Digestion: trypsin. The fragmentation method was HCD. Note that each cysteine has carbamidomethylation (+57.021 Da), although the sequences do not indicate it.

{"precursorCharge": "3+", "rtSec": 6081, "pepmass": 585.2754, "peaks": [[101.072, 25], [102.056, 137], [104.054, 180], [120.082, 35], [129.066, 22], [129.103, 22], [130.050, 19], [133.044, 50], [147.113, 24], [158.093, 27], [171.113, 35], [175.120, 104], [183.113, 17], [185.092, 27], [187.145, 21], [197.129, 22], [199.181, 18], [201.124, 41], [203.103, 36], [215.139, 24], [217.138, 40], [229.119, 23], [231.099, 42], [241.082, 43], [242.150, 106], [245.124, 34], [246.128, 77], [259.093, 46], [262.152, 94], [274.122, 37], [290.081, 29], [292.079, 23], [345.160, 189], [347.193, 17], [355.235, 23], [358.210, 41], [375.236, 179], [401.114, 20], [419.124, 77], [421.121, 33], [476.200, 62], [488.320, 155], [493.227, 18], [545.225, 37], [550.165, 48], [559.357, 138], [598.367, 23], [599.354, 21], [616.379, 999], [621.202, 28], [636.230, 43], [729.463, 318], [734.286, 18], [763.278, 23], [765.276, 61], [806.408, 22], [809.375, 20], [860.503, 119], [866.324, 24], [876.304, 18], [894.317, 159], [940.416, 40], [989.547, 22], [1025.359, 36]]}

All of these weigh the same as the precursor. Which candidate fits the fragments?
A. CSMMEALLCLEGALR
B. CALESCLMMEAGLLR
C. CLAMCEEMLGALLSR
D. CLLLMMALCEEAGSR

CLAMCEEMLGALLSR, option C.

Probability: 99%
Explained peaks:
616.379 → y6
729.463 → y7
345.160 → b3
104.054 → immonium M
375.236 → y3
894.317 → b7
488.320 → y4
559.357 → y5
102.056 → immonium E
860.503 → y8
242.150 → int. LGA
175.120 → y1
262.152 → y2
419.124 → int. CEE
246.128 → a2
476.200 → b4
765.276 → b6
133.044 → a1
550.165 → int. MCEE
259.093 → int. EE
636.230 → b5
241.082 → int. EE-H2O
231.099 → int. EE-CO
201.124 → int. LS
358.210 → y3-NH3
274.122 → b2
1025.359 → b8
171.113 → int. LG
245.124 → y2-NH3
421.121 → int. MCE
290.081 → int. CE
158.093 → y1-NH3
101.072 → int. GA-CO
866.324 → a7
598.367 → y6-H2O
355.235 → int. LGAL
292.079 → int. MC
129.066 → int. GA
989.547 → y9
599.354 → y6-NH3
401.114 → int. CEE-H2O
876.304 → b7-H2O
183.113 → int. LS-H2O